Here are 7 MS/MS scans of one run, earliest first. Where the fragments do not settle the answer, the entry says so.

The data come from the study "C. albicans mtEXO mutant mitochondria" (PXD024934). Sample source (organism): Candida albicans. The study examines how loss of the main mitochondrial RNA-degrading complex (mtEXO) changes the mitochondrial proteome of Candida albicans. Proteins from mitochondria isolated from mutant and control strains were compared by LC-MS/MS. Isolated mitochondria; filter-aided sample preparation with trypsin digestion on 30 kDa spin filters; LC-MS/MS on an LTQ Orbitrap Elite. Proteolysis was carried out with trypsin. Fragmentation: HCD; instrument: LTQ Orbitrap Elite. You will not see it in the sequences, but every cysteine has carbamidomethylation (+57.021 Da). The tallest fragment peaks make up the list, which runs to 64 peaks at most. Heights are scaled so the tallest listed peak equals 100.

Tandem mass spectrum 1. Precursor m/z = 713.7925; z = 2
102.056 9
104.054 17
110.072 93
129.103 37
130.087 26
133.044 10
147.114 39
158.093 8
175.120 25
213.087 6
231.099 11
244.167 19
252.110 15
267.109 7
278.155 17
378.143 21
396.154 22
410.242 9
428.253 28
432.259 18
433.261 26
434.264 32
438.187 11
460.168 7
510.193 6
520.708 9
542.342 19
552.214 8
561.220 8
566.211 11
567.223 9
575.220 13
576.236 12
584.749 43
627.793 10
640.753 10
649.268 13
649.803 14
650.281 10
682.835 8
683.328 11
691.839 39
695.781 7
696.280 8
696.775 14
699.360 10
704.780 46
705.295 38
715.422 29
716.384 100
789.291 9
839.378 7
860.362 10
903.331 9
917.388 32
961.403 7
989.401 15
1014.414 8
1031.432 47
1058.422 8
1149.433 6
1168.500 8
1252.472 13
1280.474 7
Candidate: EEHNGGTLECMK, carrying a sodium ion in place of a proton (+21.982 Da) at an undetermined site, probability 0.90
Fragment annotation: a1 (102.056); Imm-M (104.054); Imm-H (110.072); y1-H2O (129.103); y1-NH3 (130.087); Imm-C(cam) (133.044); y1 (147.114); a2 (231.099); HN internal (252.110); EH internal (267.109); y2 (278.155); b3-H2O (378.143); b3 (396.154); y3 (438.187); b4 (510.193); b10-H2O^2 (566.211); b5 (567.223); b10^2 (575.220); y10-NH3^2 (576.236); y10^2 (584.749); y11-NH3^2 (640.753); y11^2 (649.268); parent-H2O^2 (704.780); y7 (860.362); y8 (917.388); a9 (961.403); b9 (989.401); y9-NH3 (1014.414); y9 (1031.432); b10 (1149.433); y10 (1168.500); a11 (1252.472); b11 (1280.474)

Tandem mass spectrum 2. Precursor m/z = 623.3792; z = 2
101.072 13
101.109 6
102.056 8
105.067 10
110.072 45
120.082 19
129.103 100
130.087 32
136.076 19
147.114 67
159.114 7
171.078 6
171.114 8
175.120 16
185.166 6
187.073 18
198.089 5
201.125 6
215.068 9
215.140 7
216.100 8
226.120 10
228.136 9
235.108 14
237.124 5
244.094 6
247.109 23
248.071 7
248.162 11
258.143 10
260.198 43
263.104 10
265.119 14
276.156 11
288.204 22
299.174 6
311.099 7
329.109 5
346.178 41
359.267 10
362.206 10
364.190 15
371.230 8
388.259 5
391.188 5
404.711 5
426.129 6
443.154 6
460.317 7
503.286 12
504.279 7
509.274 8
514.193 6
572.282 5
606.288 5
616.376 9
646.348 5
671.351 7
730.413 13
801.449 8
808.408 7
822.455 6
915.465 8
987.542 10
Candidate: KKDILAAIDEK at M+2, probability 0.90
Fragment annotation: a1 (101.109); Imm-E (102.056); y1-H2O (129.103); y1-NH3 (130.087); y1 (147.114); y2-H2O (258.143); y2 (276.156); y3 (391.188); y4 (504.279); y6 (646.348); y9 (987.542)

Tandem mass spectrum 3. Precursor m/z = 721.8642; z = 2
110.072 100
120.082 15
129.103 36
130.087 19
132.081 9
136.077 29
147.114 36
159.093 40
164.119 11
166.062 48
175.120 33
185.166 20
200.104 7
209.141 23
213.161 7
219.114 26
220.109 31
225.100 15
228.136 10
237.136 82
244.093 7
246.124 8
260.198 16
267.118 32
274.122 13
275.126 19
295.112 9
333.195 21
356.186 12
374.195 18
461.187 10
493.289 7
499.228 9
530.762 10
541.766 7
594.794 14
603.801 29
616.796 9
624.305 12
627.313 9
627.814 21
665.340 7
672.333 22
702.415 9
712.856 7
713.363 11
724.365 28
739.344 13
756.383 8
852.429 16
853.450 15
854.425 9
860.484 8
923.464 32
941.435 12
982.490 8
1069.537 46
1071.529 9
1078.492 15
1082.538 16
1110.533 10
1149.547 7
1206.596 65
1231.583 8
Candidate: VHHSEGITNLWK + a sodium ion in place of a proton (+21.982 Da) (site open), probability 0.90
Fragment annotation: Imm-H (110.072); y1-H2O (129.103); y1-NH3 (130.087); y1 (147.114); Imm-W (159.093); a2 (209.141); HS internal (225.100); NL internal (228.136); b2 (237.136); HH internal (275.126); y2 (333.195); b3-H2O (356.186); b3 (374.195); b9^2 (499.228); y10-H2O^2 (594.794); y10^2 (603.801); y11^2 (672.333); parent-H2O^2 (712.856); parent-H2O^2+i (713.363); y9 (1069.537); a10 (1082.538); b10 (1110.533); y10 (1206.596)

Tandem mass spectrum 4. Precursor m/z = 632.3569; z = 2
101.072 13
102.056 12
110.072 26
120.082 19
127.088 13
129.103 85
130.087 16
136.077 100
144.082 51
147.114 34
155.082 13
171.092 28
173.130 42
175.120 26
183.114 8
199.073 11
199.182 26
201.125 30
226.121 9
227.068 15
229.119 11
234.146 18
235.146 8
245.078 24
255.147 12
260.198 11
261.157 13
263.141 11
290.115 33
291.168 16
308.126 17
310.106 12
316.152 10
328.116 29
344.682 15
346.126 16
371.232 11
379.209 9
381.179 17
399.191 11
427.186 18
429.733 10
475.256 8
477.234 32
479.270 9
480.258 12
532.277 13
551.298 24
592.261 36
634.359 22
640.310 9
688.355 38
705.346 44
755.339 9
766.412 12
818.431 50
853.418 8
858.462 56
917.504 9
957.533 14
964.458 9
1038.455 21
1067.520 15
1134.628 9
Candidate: KTGPIGSFIQSK at M+1, probability 0.35
Fragment annotation: Imm-Q (101.072); Imm-F (120.082); y1-H2O (129.103); y1-NH3 (130.087); y1 (147.114); y2 (234.146); y9-NH3^2 (480.258); y7 (766.412); y11 (1134.628)

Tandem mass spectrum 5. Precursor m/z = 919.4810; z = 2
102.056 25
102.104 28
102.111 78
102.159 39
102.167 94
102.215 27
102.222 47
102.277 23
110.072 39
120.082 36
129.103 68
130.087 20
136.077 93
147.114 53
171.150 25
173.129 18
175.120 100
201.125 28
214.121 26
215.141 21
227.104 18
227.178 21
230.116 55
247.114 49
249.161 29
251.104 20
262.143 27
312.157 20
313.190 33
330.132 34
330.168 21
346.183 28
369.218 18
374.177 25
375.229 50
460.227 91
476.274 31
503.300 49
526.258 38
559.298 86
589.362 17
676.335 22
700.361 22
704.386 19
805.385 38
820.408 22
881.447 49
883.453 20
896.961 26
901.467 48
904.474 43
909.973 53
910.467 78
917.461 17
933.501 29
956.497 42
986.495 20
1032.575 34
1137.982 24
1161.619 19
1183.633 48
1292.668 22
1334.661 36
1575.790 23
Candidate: YLNREEVLTSEQLSR at M+1, probability 0.99
Fragment annotation: Imm-E (102.056); Imm-Y (136.077); y1 (175.120); a2 (249.161); b3-NH3 (374.177); y3 (375.229); y4 (503.300); b5 (676.335); b6 (805.385); y7 (820.408); parent-H2O^2 (909.973); parent-NH3^2 (910.467); y8 (933.501); y9 (1032.575); y10 (1161.619); b11 (1334.661); b13 (1575.790)

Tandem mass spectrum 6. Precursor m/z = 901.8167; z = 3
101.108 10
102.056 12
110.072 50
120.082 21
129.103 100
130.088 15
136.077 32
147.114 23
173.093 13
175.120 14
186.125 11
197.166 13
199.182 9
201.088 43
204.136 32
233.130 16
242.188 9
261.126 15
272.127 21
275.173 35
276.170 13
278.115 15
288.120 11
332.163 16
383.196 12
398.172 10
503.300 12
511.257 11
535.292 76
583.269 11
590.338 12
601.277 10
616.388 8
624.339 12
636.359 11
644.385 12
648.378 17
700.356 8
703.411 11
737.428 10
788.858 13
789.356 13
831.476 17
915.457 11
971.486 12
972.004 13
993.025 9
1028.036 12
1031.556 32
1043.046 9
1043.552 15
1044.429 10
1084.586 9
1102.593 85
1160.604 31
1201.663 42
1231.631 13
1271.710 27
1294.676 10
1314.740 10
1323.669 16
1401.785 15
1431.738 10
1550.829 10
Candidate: KIYNVTGFLEEHPGGGEIILPYAGK at M+1, probability 0.90
Fragment annotation: a1 (101.108); Imm-E (102.056); Imm-H (110.072); Imm-F (120.082); y1-H2O (129.103); y1-NH3 (130.088); Imm-Y (136.077); y1 (147.114); y2-H2O (186.125); y2 (204.136); b2 (242.188); y3 (275.173); PYA internal (332.163); PGGGE internal (398.172); PGGGEI internal (511.257); y5 (535.292); y13^2 (636.359); y6 (648.378); b19^2 (1028.036); y20^2 (1043.046); y20^2+i (1043.552); b20^2 (1084.586); y13 (1271.710); b11 (1294.676); b12 (1431.738)

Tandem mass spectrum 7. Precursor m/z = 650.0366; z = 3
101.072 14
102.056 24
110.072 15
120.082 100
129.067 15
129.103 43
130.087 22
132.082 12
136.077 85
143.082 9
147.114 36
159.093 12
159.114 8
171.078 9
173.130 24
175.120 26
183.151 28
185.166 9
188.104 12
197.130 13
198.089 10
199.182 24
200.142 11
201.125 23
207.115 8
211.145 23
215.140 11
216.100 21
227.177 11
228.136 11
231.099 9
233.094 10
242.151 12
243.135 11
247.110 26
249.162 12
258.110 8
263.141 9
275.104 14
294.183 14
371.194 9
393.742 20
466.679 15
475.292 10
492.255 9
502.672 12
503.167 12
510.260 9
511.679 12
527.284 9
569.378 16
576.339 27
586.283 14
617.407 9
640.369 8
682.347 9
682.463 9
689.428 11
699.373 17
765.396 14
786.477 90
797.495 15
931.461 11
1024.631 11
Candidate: NTLEQIYSIVPLTTNLK at M+1, probability 0.99
Fragment annotation: Imm-Q (101.072); Imm-E (102.056); y1-H2O (129.103); y1-NH3 (130.087); Imm-Y (136.077); y1 (147.114); a2 (188.104); b2-H2O (198.089); b2 (216.100); LEQ internal (371.194); y7^2 (393.742); y4 (475.292); PLTTN internal (527.284); y5 (576.339); b5 (586.283); PLTTNL internal (640.369); b6-NH3 (682.347); y6 (689.428); b6 (699.373); y7 (786.477); b8-H2O (931.461)